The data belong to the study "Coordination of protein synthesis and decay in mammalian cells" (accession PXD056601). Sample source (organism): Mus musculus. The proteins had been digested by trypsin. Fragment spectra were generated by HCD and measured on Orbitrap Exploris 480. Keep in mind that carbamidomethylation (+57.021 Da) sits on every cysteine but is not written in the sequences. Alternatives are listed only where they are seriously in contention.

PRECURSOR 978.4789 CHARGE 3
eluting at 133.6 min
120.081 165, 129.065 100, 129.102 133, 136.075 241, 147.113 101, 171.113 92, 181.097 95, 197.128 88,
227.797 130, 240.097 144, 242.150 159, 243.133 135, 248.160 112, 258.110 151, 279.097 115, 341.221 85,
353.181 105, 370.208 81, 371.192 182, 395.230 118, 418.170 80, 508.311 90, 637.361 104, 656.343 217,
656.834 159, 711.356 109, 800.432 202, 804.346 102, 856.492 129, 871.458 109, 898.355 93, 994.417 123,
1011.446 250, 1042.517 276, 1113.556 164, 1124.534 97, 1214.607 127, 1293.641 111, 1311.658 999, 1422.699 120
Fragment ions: 120.08 = imm F, 129.07 = int. AG, 129.10 = y1-H2O, 136.08 = imm Y, 147.11 = y1, 240.10 = int. EQ-H2O, 242.15 = int. QL, 243.13 = int. LE, 248.16 = y2, 258.11 = int. EQ, 279.10 = b2, 341.22 = int. NLL, 353.18 = int. LEQ-H2O, 370.21 = int. QLQ, 371.19 = int. LEQ, 395.23 = y3, 508.31 = y4, 637.36 = y5, 656.34 = y12(2+), 711.36 = y13-H2O(2+), 800.43 = y6, 871.46 = y7, 898.36 = b7, 994.42 = b8-NH3, 1011.45 = b8, 1042.52 = y9, 1113.56 = y10, 1124.53 = b9, 1214.61 = y11, 1293.64 = y12-H2O, 1311.66 = y12, 1422.70 = y13-NH3
Peptide call: YDTEFQNLLEQLQPTAGNAYELFTK - very strong, 99%
Mods: none
Calculated monoisotopic mass: 2932.4131 Da
Precursor mass error: +0.6 ppm
Protein: Bcl-2 homologous antagonist/killer (Bak1, O08734)
Species: Mus musculus
Observed mass: 2932.415 Da
Order taken from the database: Y1-D2, T3-N7, E10-Q13, G17-N18